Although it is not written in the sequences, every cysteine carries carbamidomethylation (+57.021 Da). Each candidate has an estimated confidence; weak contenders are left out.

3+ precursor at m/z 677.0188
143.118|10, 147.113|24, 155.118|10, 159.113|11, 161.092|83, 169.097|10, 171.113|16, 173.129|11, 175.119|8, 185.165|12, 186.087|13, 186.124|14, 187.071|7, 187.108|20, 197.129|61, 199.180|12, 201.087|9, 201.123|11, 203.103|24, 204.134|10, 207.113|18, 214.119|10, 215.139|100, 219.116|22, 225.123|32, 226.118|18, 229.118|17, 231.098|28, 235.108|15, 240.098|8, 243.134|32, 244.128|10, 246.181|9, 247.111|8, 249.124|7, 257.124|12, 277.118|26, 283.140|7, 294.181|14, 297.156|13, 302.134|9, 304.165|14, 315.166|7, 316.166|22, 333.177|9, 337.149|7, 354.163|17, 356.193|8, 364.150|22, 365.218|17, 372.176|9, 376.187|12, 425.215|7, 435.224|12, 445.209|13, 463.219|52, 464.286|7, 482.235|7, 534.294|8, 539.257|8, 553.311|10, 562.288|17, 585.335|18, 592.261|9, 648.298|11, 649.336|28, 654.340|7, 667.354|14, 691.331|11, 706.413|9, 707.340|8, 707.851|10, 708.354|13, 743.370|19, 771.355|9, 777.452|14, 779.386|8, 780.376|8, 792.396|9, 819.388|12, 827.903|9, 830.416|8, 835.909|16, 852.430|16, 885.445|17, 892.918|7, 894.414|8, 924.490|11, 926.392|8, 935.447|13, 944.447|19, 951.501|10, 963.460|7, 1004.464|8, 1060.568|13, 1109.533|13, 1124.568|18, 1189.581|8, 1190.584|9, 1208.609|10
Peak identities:
161.09	y2
187.11	b2
463.22	b4
562.29	b5
691.33	b6
819.39	b7
1004.46	b9
1189.58	b11
707.85	b13(2+)
743.37	b14(2+)
835.91	b16(2+)
885.45	b17(2+)
169.10	b2-H2O
316.17	b3-H2O
445.21	b4-H2O
159.11	a2
435.22	a4
534.29	a5
257.12	internal AAN
283.14	internal GPQ
297.16	internal PQA
356.19	internal AANV
364.15	internal SFE
376.19	internal FEV
482.24	internal PQAAN
708.35	b13(2+) M+1
1190.58	b11 M+1
What it could be:
#1 VSFEVEQGQKGPQAANVVAA (very strong, 99%)
Modified residues: none; Chemical formula: C88H141N25O30; Mass error: +3.4 ppm; Explained intensity: 30%; Backbone bonds with an ion: 12 of 19; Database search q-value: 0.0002; From protein: Cold shock-like protein CspG (cspG, B6ESU0); Residues: 50-69; Organism: Aliivibrio salmonicida; Stretches of unproven order: V1-S2, F3-E4, G8-Q9, K10-G11, P12-Q13, A15-N16
Probable second peptide in the scan: EIELEDKFQNMGAQM(ox)VK, charge 3, m/z 675.99; its peaks: y1 147.11, b2 243.13, y2 246.18, b3 372.18, y6 649.34, y7 780.38, y8 894.41

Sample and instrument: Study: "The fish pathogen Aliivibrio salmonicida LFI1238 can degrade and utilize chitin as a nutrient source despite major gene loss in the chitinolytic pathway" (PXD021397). Material from Aliivibrio salmonicida LFI1238 was analysed. Digest: trypsin. The instrument in this experiment was Q Exactive; ions were fragmented by HCD.